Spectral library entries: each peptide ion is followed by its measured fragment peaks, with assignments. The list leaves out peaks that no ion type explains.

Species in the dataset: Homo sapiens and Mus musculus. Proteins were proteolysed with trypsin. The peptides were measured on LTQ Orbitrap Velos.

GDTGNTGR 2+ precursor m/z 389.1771
112.09	24	immonium R-17
145.06	37	a2
158.09	32	y1-17
173.06	49	b2
175.12	99	y1
232.14	46	y2
333.19	38	y3
430.20	16	y4-17
447.23	60	y4
487.23	19	y5-17
504.25	100	y5
605.30	44	y6
Confidence: 99%

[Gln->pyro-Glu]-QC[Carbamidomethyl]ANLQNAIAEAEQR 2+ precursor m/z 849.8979
101.07	9	immonium Q
158.09	8	y1-17
175.12	32	y1
186.09	12	int AN
200.14	11	int NL-28
228.13	9	int NL
242.15	8	int LQ
244.07	14	a2
272.07	67	b2
286.15	7	y2-17
299.17	11	int ANL
303.18	50	y2
314.15	8	int QNA
343.11	36	b3
356.19	7	int NLQ
429.15	16	a4
432.22	20	y3
457.15	51	b4
503.26	57	y4
570.23	96	b5
632.30	33	y5
681.27	8	b6-17
703.34	100	y6
812.34	7	b7
816.42	44	y7
866.34	9	b8-17
883.37	43	b8
887.46	34	y8
984.47	9	y9-17
1001.50	63	y9
1112.53	13	y10-17
1129.56	40	y10
Confidence: 99%